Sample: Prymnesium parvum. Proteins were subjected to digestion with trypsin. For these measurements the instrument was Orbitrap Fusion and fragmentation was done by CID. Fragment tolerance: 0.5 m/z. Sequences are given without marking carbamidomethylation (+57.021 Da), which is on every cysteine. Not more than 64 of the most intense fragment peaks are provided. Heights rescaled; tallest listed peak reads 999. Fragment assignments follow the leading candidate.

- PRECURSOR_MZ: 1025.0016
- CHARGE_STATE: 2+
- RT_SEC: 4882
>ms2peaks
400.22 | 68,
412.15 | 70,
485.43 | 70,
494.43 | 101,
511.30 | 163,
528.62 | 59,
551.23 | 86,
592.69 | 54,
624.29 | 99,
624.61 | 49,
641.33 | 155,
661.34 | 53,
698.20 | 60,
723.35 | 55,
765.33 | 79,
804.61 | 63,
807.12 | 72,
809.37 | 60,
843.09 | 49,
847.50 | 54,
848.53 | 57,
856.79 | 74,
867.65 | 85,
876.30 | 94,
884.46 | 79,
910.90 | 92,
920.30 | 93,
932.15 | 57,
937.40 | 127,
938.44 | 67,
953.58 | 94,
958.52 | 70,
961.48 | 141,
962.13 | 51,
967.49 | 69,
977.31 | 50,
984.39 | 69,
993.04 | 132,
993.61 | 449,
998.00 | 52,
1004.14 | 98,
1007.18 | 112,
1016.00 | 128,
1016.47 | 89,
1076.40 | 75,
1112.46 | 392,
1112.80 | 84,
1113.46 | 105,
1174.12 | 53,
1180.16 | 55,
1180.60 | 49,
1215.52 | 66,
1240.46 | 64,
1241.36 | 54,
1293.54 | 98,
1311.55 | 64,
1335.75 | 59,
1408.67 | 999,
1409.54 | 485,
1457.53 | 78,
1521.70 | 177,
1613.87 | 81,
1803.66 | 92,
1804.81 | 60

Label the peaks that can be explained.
{"958.52": "y8", "1112.46": "y10 +PG", "1240.46": "y11 +Q", "1311.55": "y12 +A", "1408.67": "y13 +P", "1521.70": "y14 +L", "641.33": "b6", "809.37": "b8 +PA", "937.40": "b9 +Q", "765.33": "b15^2+", "1293.54": "y12-18", "412.15": "b4-17", "511.30": "b5-17", "624.29": "b6-17", "910.90": "b17^2+ or y17^2+", "1016.00": "p-18^2+", "938.44": "b9 isotope", "1241.36": "y11 isotope", "1409.54": "y13 isotope"}

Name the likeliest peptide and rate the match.
1) QTAQVLPAQPGDAHDYQPL (0.99)

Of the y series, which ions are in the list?
y8, y10, y11, y12, y13 and y14.